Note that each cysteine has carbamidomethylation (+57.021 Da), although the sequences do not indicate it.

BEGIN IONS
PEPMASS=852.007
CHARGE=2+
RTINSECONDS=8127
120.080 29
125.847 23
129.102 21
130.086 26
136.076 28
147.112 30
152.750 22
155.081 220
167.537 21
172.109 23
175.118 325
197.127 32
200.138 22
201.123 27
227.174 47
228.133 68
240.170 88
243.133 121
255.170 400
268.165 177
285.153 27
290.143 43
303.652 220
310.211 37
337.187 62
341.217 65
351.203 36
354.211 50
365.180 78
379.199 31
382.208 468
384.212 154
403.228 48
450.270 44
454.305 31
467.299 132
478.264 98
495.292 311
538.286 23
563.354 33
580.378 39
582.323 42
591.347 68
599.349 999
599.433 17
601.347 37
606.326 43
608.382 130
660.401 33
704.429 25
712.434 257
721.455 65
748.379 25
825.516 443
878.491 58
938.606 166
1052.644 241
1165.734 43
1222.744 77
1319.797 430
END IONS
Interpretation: (+27.99)-ILEPGLNILIPVLDR
Estimated confidence: fairly high
Close rivals: none close
Molecular formula: C79H135N19O22; Theoretical neutral mass: 1702.0029 Da; Intensity explained: 78%; Bond coverage: 12 of 14; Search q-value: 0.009; Protein: Stomatin-like protein 2, mitochondrial (STOML2, Q9UJZ1); Protein positions: 58-72
Peaks accounted for: 175.12: y1+, 290.14: y2+, 403.23: y3+, 599.35: y5+, 712.43: y6+, 825.52: y7+, 938.61: y8+, 1052.64: y9+, 1165.73: y10+, 1222.74: y11+, 1319.80: y12+, 660.40: y12++, 255.17: b2+, 384.21: b3+, 538.29: b5+, 878.49: b8+, 582.32: y5-NH3+, 748.38: b7-NH3+, 227.17: a2+, 155.08: internal-PG, 197.13: internal-PV, 200.14: internal-LN-CO, 228.13: internal-LN, 243.13: internal-LE, 268.17: internal-PGL, 285.15: internal-GLN, 310.21: internal-IPV, 341.22: internal-LNI, 382.21: internal-PGLN, 454.31: internal-LNIL, 495.29: internal-PGLNI

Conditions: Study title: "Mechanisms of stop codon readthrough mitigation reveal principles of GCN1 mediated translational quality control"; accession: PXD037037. Species listed for the study: Caenorhabditis elegans and Homo sapiens. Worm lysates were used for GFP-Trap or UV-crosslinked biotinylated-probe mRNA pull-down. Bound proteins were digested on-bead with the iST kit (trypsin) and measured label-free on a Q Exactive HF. Enzyme: trypsin. The spectra come from Q Exactive HF, and fragmentation was by HCD.